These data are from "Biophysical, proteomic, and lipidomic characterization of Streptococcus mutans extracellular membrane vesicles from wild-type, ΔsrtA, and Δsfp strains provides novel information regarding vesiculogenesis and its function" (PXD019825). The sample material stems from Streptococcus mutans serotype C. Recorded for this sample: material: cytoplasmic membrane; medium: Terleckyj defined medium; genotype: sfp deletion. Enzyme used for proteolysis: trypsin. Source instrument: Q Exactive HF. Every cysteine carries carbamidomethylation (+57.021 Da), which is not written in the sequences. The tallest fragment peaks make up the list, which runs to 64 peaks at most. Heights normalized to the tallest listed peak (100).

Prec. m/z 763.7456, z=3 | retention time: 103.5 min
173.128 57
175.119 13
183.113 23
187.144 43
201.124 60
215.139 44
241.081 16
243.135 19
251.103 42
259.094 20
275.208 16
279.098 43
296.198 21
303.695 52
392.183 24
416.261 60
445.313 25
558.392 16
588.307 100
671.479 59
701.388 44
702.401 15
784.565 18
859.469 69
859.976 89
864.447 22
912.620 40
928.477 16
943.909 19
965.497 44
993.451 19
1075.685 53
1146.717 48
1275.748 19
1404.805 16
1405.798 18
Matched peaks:
  275.208 y2
  445.313 y4
  558.392 y5
  671.479 y6
  784.565 y7
  912.620 y8
  1075.685 y9
  1146.717 y10
  1275.748 y11
  1404.805 y12
  859.469 y15(2+)
  201.124 b2
  183.113 b2-H2O
  296.198 b3-H2O
  173.128 a2
  187.144 internal TI-CO
  215.139 internal TI
  241.081 internal EE-H2O
  243.135 internal IE
  259.094 internal EE
  859.976 y15(2+) M+1
  1405.798 y12 M+1
Candidate peptides:
- VTIEEPSEEEAYQILLGLKK, 0.99
Formula: C103H169N23O35
Calculated mass: 2288.2151 Da
Error: -0.1 ppm
Backbone bonds with an ion: 12 of 19
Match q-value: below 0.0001
Protein: ATP-dependent Clp protease ATP-binding subunit (IGS65_006955, A0AAX1K1P5)